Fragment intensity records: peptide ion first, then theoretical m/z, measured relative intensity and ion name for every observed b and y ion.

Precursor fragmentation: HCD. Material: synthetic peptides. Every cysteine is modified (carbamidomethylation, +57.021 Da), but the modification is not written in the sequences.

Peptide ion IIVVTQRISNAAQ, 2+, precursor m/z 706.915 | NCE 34
147.076 : 60 = y1
218.114 : 22 = y2
227.175 : 100 = b2
289.151 : 3 = y3
326.244 : 33 = b3
405.763 : 1 = b7 2+
425.312 : 4 = b4
490.226 : 1 = y5
598.362 : 2 = b11 2+
759.411 : 9 = y7
810.520 : 13 = b7
887.469 : 13 = y8
923.604 : 6 = b8
988.517 : 50 = y9
1010.636 : 7 = b9
1087.585 : 48 = y10
1124.679 : 8 = b10
1186.654 : 66 = y11
1195.716 : 9 = b11
1266.753 : 15 = b12
1299.738 : 4 = y12

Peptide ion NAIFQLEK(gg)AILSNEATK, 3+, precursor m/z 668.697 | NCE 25
147.113 : 5 = y1
186.087 : 29 = b2
248.160 : 4 = y2
299.171 : 39 = b3
319.198 : 4 = y3
381.703 : 3 = y7 2+
438.245 : 2 = y8 2+
446.240 : 3 = b4
448.240 : 2 = y4
529.785 : 4 = b8 2+
562.283 : 7 = y5
565.304 : 10 = b9 2+
574.298 : 3 = b5
594.833 : 8 = y10 2+
621.846 : 4 = b10 2+
649.315 : 42 = y6
659.354 : 8 = y11 2+
678.388 : 2 = b11 2+
687.382 : 6 = b6
715.896 : 13 = y12 2+
762.399 : 53 = y7
779.925 : 13 = y13 2+
816.425 : 6 = b7
843.446 : 5 = b14 2+
853.460 : 100 = y14 2+
875.483 : 17 = y8
910.002 : 52 = y15 2+
945.520 : 9 = y16 2+
946.520 : 15 = y9
1129.600 : 9 = b9
1188.658 : 4 = y10
1242.684 : 3 = b10

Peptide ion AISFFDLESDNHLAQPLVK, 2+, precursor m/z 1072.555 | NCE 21
456.318 : 100 = y4
980.494 : 20 = y17 2+
1221.659 : 20 = y11
1688.792 : 40 = b15

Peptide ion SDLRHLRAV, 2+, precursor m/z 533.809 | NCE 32
298.187 : 1 = y5 2+
345.224 : 1 = y3
432.780 : 100 = y7 2+
439.751 : 3 = b7 2+
458.309 : 3 = y4
472.251 : 2 = b4
595.367 : 8 = y5
609.310 : 1 = b5

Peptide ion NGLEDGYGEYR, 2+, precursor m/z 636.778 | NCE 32
172.072 : 91 = b2
175.119 : 15 = y1
285.156 : 77 = b3
338.182 : 43 = y2
414.198 : 4 = b4
467.225 : 5 = y3
524.246 : 49 = y4
529.225 : 1 = b5
687.310 : 17 = y5
744.331 : 87 = y6
859.358 : 76 = y7
988.401 : 100 = y8
1101.485 : 11 = y9
1158.506 : 5 = y10

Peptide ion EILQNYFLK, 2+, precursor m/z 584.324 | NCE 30
147.113 : 44 = y1
243.134 : 44 = b2
260.197 : 35 = y2
406.719 : 6 = y6 2+
407.265 : 32 = y3
463.261 : 24 = y7 2+
570.329 : 23 = y4
684.372 : 83 = y5
761.383 : 2 = b6
812.430 : 71 = y6
925.514 : 100 = y7

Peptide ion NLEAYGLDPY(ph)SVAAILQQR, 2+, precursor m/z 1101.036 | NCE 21
175.119 : 5 = y1
228.134 : 8 = b2
303.178 : 10 = y2
357.177 : 6 = b3
428.214 : 23 = b4
431.236 : 23 = y3
544.320 : 59 = y4
591.277 : 27 = b5
648.299 : 9 = b6
657.404 : 19 = y5
663.334 : 5 = y11 2+
728.441 : 18 = y6
761.383 : 40 = b7
799.478 : 21 = y7
876.410 : 65 = b8
887.432 : 22 = y15 2+
898.547 : 5 = y8
922.951 : 25 = y16 2+
985.579 : 6 = y9
987.472 : 14 = y17 2+
1044.014 : 4 = y18 2+
1216.492 : 4 = b10
1228.609 : 1 = y10
1325.661 : 100 = y11
1402.593 : 6 = b12
1440.688 : 61 = y12
1473.630 : 8 = b13
1544.667 : 9 = b14
1553.772 : 9 = y13
1610.794 : 27 = y14
1657.751 : 19 = b15
1770.835 : 6 = b16
1773.857 : 6 = y15
1844.894 : 2 = y16

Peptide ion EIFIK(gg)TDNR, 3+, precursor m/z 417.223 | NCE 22
175.119 : 2 = y1
243.134 : 7 = b2
253.122 : 4 = y4 2+
289.162 : 34 = y2
374.191 : 100 = y5 2+
390.202 : 3 = b3
404.189 : 28 = y3
430.733 : 28 = y6 2+
503.286 : 8 = b4
504.267 : 49 = y7 2+
505.237 : 75 = y4
560.809 : 1 = y8 2+
747.374 : 14 = y5

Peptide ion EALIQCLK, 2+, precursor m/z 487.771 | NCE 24
147.113 : 15 = y1
201.087 : 20 = b2
260.197 : 6 = y2
314.171 : 10 = b3
331.189 : 22 = y5 2+
387.731 : 18 = y6 2+
420.228 : 27 = y3
548.286 : 100 = y4
661.370 : 69 = y5
774.454 : 33 = y6
845.491 : 4 = y7

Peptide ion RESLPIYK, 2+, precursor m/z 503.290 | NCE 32
147.113 : 38 = y1
243.637 : 1 = b4 2+
292.164 : 23 = b5 2+
310.176 : 52 = y2
373.183 : 5 = b3
486.267 : 69 = b4
520.313 : 7 = y4
583.320 : 5 = b5
696.404 : 100 = b6
849.472 : 2 = y7
859.467 : 32 = b7

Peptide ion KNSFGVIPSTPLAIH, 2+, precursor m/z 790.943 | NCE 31
156.077 : 100 = y1
243.145 : 19 = b2
269.161 : 26 = y2
330.177 : 10 = b3
340.198 : 12 = y3
418.237 : 1 = y8 2+
477.246 : 7 = b4
534.267 : 4 = b5
550.335 : 32 = y5
564.806 : 3 = b11 2+
621.348 : 2 = b12 2+
633.336 : 23 = b6
651.382 : 5 = y6
656.867 : 3 = b13 2+
738.414 : 3 = y7
746.420 : 47 = b7
835.467 : 73 = y8
843.472 : 2 = b8
948.551 : 22 = y9
1031.552 : 12 = b10
1047.620 : 3 = y10
1104.641 : 15 = y11
1241.689 : 3 = b12
1251.710 : 7 = y12
1312.726 : 12 = b13
1338.742 : 10 = y13
1425.810 : 13 = b14

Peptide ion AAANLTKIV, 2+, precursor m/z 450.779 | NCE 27
118.086 : 46 = y1
143.081 : 100 = b2
214.119 : 28 = b3
231.170 : 19 = y2
287.202 : 2 = y5 2+
328.162 : 14 = b4
335.698 : 8 = b7 2+
344.224 : 7 = y6 2+
359.265 : 28 = y3
379.742 : 9 = y7 2+
392.240 : 1 = b8 2+
415.261 : 2 = y8 2+
441.246 : 23 = b5
460.313 : 60 = y4
542.293 : 21 = b6
573.397 : 36 = y5
670.388 : 38 = b7
687.440 : 53 = y6
758.477 : 71 = y7
783.472 : 41 = b8
829.514 : 13 = y8